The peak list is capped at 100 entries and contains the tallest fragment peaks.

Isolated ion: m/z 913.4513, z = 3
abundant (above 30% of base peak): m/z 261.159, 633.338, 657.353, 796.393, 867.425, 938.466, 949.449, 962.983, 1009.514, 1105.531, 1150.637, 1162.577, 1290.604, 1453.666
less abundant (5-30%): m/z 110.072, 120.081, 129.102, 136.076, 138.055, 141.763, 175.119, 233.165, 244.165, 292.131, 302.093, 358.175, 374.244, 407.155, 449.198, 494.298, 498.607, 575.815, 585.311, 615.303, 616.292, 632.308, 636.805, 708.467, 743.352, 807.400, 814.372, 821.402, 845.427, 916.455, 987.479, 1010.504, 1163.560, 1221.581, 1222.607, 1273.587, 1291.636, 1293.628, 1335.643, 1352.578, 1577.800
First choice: ASGAAAWGAAPPSHAAAAAAAAAAYPPYTR (90%)
Modifications: none
Error: -1.5 ppm
Explained intensity: 29%
Bond coverage: 10 of 29
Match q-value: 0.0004
Protein's organism: Apis mellifera
Precursor neutral mass: 2737.332 Da
Peak annotations: 633.34 is y5+, 1009.51 is y9+, 962.98 is y20++, 796.39 is y6+, 938.47 is y8+, 867.43 is y7+, 1222.61 is y12+, 136.08 is immonium Y, 814.37 is b10+, 110.07 is immonium H, 175.12 is y1+, 743.35 is b9+, 358.18 is b5+

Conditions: Sample source (organism): Apis mellifera. Protease used: trypsin. Acquired on Q Exactive.